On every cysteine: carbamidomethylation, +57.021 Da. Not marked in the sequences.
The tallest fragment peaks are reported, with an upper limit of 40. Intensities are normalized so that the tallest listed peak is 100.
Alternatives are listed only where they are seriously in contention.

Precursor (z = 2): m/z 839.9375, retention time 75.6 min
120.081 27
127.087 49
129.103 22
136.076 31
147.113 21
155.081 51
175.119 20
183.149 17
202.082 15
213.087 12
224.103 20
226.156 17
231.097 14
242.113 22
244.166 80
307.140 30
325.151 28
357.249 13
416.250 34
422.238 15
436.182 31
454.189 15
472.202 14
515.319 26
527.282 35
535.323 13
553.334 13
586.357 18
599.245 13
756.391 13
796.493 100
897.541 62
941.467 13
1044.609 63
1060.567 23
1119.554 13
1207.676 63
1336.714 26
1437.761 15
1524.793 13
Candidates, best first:
1) GPSTEYFTPLAGTLPK [99%]
Calculated monoisotopic mass: 1677.8614 Da
Source protein: PIG-L family deacetylase (MXAN_6192, Q1CZ50)
Location: 283-298
Ion assignments: y1 147.113 | y2 244.166 | y3 357.249 | y5 515.319 | y6 586.357 | y8 796.493 | y9 897.541 | y10 1044.609 | y11 1207.676 | y12 1336.714 | y13 1437.761 | y14 1524.793 | b2 155.081 | b3 242.113 | b5 472.202 | y1-H2O 129.103 | y2-H2O 226.156 | b3-H2O 224.103 | b4-H2O 325.151 | b5-H2O 454.189 | a2 127.087 | internal-TE-H2O 213.087 | internal-TE 231.097 | internal-PLAGTL 553.334 | imm F 120.081 | imm Y 136.076

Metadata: Species sampled: Myxococcus xanthus DK 1622. Experimental condition: strain: DK1622 derivative. The digesting enzyme was trypsin. MS/MS acquired on Q Exactive.